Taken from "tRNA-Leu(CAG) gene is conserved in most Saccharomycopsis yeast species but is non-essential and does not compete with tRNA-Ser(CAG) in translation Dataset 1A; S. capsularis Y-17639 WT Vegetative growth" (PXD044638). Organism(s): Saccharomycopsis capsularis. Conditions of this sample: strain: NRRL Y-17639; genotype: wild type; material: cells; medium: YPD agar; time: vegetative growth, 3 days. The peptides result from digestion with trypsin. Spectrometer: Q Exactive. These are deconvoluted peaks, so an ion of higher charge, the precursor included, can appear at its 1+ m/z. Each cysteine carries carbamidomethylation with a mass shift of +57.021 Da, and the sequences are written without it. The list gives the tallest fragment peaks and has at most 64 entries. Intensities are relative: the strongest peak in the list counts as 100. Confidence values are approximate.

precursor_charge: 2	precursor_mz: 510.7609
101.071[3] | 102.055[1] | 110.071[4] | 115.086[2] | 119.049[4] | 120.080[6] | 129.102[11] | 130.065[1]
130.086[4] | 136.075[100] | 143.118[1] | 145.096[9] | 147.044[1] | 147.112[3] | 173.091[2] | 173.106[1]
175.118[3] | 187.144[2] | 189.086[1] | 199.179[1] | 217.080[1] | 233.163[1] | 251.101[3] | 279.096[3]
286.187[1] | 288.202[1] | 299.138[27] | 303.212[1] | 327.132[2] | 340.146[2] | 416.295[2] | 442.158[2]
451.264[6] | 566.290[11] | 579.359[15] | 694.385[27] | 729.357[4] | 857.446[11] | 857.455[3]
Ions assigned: 147.11 (y(1) +K) | 303.21 (y(2) +R) | 416.30 (y(3) +L) | 579.36 (y(4) +Y) | 694.39 (y(5) +D) | 857.46 (y(6) +Y) | 327.13 (b(2) +YY) | 442.16 (b(3) +D) | 129.10 (y(1)-H2O) | 130.09 (y(1)-NH3) | 286.19 (y(2)-NH3) | 299.14 (a(2)) | 251.10 (internal YD-CO) | 279.10 (internal YD) | 136.08 (immonium Y)
Match: YYDYLRK [secure, 99%]
Monoisotopic mass: 1019.5076 Da
Intensity explained: 72%
Backbone bonds with an ion: 6 of 6
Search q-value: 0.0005
Protein: Ribosomal 60S subunit protein L16A (DASC09_026570, A0AAV5QLA8)
Location: 55-61
Order not fixed by the main ion series: none